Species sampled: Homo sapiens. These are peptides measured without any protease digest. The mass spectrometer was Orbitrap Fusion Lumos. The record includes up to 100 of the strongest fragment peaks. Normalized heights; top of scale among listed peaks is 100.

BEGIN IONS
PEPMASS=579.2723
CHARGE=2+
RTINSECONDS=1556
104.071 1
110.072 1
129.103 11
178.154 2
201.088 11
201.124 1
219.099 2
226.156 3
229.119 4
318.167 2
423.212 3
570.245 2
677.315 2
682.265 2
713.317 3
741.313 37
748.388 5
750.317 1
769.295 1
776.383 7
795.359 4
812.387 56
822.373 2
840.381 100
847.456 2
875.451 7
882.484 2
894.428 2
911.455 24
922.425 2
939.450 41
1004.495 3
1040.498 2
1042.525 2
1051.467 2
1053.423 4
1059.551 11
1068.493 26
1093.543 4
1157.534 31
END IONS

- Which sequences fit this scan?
  REHM(ox)GNVVEA 99%

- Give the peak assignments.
  - 110.07: H immonium
- 201.09: y2-H2O
- 201.12: int VE-CO
- 219.10: y2
- 229.12: int VE
- 318.17: y3
- 423.21: b3
- 570.25: b4
- 677.32: b6-CH4SO
- 713.32: a6
- 741.31: b6
- 776.38: b7-CH4SO
- 812.39: a7
- 822.37: b7-H2O
- 840.38: b7
- 875.45: b8-CH4SO
- 911.46: a8
- 922.43: b8-NH3
- 939.45: b8
- 1004.50: b9-CH4SO
- 1040.50: a9
- 1051.47: b9-NH3
- 1068.49: b9
- 1157.53: precursor

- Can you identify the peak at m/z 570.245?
  Ion: b4. m/z: 570.245. Corresponds to the first 4 residues (REHM), charge 1+.

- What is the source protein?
  Huntingtin-interacting protein K (HYPK, Q9NX55), residues 106 to 115.

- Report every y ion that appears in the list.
  y2 and y3.

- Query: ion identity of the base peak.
  The ion b7 gives the peak at m/z 840.381; it corresponds to the first 7 residues (REHMGNV), charge 1+.